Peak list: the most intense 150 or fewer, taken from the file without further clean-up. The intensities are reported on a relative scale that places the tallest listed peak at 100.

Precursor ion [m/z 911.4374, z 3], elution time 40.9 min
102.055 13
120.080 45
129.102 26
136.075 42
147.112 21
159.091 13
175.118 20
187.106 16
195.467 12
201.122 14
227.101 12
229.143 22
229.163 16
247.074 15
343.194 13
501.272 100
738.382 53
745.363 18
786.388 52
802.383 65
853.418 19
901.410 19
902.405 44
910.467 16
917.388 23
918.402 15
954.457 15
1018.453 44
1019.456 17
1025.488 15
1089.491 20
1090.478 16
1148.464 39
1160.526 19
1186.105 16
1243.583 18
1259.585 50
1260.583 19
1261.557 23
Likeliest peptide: N[+0.9840]MITGAAQMDGGILVVAATDGPM[+15.9949]PQTR (0.80); alternatively N[+0.9840]MITGAAQMDGGILVVAATDGP[+15.9949]MPQTR (0.05); alternatively another sequence or form (0.15)
Species: Vibrio cholerae
Measured neutral mass: 2731.290 Da
Peak assignments, taking the likeliest candidate:
- 175.118: y1
- 501.272: y4
- 745.363: y6
- 802.383: y7
- 1018.453: y9
- 1089.491: y10
- 1160.526: y11
- 1259.585: y12
- 247.074: b2
- 1148.464: b12
- 1261.557: b13
- 738.382: y7-CH4SO
- 954.457: y9-CH4SO
- 1025.488: y10-CH4SO
- 343.194: int ITGA
- 1019.456: y9 iso1
- 1260.583: y12 iso1

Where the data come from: Source species: Vibrio cholerae O1 biovar El Tor str. N16961. Sample details: material: cell lysate immunoprecipitate; genotype: wild type with empty vector control; treatment: anti-FLAG pull-down; medium: LB; time: mid-log phase. The protease here was trypsin. Instrument = Q Exactive Plus; fragmentation = HCD.